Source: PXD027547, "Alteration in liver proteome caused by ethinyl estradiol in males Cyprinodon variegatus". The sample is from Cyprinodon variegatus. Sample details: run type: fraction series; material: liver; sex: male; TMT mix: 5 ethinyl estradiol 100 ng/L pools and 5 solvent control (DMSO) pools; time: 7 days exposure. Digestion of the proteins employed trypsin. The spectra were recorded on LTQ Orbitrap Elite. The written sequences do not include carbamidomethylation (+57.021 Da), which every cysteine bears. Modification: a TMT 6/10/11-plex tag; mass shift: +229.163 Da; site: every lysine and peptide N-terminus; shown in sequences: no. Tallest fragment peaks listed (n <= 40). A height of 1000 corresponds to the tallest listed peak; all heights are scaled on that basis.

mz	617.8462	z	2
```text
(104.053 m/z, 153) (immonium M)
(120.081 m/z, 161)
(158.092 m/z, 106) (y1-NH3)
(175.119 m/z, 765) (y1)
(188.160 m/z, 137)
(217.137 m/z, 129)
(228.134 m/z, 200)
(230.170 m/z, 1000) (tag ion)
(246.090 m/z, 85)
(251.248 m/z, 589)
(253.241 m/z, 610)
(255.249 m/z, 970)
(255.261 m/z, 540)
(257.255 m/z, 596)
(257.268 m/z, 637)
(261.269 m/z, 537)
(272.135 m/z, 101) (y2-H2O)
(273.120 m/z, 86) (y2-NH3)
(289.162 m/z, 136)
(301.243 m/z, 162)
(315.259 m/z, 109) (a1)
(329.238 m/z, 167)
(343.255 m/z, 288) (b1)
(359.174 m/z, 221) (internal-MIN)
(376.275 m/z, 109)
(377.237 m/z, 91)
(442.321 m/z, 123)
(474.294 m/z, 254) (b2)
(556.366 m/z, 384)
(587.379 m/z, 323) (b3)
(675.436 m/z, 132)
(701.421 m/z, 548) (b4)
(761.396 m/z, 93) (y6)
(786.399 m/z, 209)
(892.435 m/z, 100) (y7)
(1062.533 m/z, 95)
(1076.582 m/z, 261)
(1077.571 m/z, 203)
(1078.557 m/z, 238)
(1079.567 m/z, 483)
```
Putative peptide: LMINMLDR (confident, 98%)
Chemical formula: C50[13C]4H96N13[15N]O14S2
Explained intensity: 34%
Backbone bonds with an ion: 5 of 7
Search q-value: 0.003